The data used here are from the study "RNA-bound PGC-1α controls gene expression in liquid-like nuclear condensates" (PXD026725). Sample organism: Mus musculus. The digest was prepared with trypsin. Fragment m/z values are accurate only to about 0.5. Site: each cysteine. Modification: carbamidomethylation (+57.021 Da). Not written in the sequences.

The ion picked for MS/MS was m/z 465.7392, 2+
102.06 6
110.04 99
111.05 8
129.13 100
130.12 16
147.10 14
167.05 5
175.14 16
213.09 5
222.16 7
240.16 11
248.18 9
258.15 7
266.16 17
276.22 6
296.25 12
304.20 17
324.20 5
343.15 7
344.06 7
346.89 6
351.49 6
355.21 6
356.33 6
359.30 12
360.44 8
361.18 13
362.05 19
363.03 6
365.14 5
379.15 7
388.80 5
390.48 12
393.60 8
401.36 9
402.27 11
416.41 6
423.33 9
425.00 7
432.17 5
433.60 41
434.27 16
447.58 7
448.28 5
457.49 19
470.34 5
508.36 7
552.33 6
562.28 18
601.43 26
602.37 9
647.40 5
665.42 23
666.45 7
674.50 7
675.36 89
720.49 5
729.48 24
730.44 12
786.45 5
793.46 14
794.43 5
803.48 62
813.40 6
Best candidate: HKLEM[Oxidation]EK, almost certain, 99%
Formula: C39H67N11O13S | Backbone bonds with an ion: 6 of 6 | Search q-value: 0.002 | From protein: Nexilin (Nexn, Q7TPW1) | Protein's organism: Mus musculus | Precursor neutral mass: 929.464 Da
Peaks accounted for: 129.13 [y1-H2O], 147.10 [y1], 248.18 [b2-H2O], 258.15 [y2-H2O], 266.16 [b2], 276.22 [y2], 361.18 [b3-H2O], 362.05 [b3-NH3], 363.03 [b3-NH3 isotope], 379.15 [b3], 423.33 [y3], 508.36 [b4], 552.33 [y4], 647.40 [y5-H2O], 665.42 [y5], 666.45 [y5 isotope], 793.46 [y6], 794.43 [y6 isotope]